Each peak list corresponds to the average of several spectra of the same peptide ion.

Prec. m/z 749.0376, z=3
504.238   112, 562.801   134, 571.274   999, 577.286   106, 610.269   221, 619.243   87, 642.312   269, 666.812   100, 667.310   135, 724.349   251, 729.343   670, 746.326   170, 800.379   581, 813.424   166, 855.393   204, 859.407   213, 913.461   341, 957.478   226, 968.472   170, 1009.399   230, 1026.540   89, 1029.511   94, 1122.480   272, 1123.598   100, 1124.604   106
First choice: LDFQSDSTDLPILASAPSPDR
How sure: strong
Modified residues: none; Formula: C97H153N25O36; Matched intensity: 62%; Bond coverage: 9 of 20; Stretches of unproven order: L1-Q4, S5-D9, P17-R21
Explained peaks:
m/z 504.238: b4
m/z 571.274: y5
m/z 642.312: y6
m/z 729.343: y7
m/z 800.379: y8
m/z 913.461: y9
m/z 1009.399: b9
m/z 1026.540: y10
m/z 1122.480: b10
m/z 1123.598: y11
m/z 1124.604: y11 13C

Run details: Taxon: Zea mays. Note that fragmentation was by CID.